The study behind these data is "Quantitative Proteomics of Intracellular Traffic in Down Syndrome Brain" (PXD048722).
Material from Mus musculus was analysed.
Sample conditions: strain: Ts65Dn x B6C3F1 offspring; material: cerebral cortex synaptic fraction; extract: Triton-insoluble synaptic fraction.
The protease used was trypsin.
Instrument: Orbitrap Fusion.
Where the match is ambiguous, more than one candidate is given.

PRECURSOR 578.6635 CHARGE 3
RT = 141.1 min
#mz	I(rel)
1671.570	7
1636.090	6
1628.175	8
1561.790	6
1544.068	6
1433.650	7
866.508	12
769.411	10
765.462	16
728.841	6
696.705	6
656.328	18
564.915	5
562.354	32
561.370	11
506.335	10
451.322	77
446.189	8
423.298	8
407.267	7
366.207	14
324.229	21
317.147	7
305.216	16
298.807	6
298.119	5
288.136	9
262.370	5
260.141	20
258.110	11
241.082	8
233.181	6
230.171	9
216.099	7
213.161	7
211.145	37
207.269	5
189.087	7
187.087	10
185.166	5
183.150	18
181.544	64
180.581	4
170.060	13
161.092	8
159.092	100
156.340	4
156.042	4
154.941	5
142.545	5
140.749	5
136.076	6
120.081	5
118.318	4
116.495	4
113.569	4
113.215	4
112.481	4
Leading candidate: TSQEPLIVTWQK(tmtpro) (firm, 99%)
Modifications: a TMTpro tag on K12
Molecular formula: C73[13C]7H129N17[15N]2O23
Calculated mass: 1732.9684 Da
Bonds covered: 8 of 11
From protein: OX-2 membrane glycoprotein (Cd200, O54901)
Protein positions: 55-66
Precursor neutral mass: 1732.969 Da
Order taken from the database: T1-S2, P5-L6, W10-Q11
Ion assignments:
| m/z | ion |
|---|---|
| 159.092 | immonium W |
| 161.092 | a2 |
| 189.087 | b2 |
| 305.216 | intact tag |
| 317.147 | b3 |
| 324.229 | PLI internal |
| 423.298 | PLIV internal |
| 446.189 | b4 |
| 451.322 | y1 |
| 561.370 | y2-18 |
| 562.354 | y2-17 |
| 656.328 | b6 |
| 765.462 | y3 |
| 769.411 | b7 |
| 866.508 | y4 |